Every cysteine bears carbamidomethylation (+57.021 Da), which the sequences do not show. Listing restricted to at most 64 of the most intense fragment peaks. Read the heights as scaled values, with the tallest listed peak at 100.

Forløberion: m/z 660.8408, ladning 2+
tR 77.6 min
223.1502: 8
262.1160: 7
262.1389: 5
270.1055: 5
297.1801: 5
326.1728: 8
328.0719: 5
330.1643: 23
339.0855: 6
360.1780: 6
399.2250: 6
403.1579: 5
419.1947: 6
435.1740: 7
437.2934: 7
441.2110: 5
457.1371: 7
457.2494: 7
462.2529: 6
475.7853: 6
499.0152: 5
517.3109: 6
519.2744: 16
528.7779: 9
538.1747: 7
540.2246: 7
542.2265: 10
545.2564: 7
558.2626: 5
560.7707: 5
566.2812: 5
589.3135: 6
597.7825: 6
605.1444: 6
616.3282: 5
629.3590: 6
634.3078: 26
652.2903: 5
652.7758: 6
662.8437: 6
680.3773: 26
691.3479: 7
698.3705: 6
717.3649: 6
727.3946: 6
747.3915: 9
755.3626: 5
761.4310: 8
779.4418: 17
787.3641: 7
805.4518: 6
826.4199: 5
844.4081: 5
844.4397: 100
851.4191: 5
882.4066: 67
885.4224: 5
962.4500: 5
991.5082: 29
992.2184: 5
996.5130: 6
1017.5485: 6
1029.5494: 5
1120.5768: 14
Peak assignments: 262.1389 is y2 +DK, 462.2529 is y4 +SI, 519.2744 is y5 +G, 634.3078 is y6 +D, 747.3915 is y7 +L, 844.4397 is y8 +P, 991.5082 is y9 +F, 560.7707 is y10^2 +E, 330.1643 is b3 +SLE, 826.4199 is y8-H2O, 326.1728 is int(PLD)
Putative IDs:
#1 SLEFPLDGSIDK - 0.99
Mods: none
Theoretical neutral mass: 1319.6609 Da
Matched intensity: 36%
Bond coverage: 8 of 11
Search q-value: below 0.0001
Protein: Putative enoyl reductase C646.07c (SPBC646.07c, O94511)
Taxon: Schizosaccharomyces pombe
Measured neutral mass: 1319.667 Da
Order not shown by the fragments: S1-L2, S9-I10, D11-K12

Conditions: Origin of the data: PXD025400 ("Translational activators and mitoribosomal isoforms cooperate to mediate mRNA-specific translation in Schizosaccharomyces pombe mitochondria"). This sample is of Schizosaccharomyces pombe 927 origin. Experimental condition: material: mitochondria; extract: anti-cMyc immunoprecipitate. Digestion of the proteins employed trypsin. MS/MS acquired on timsTOF Pro.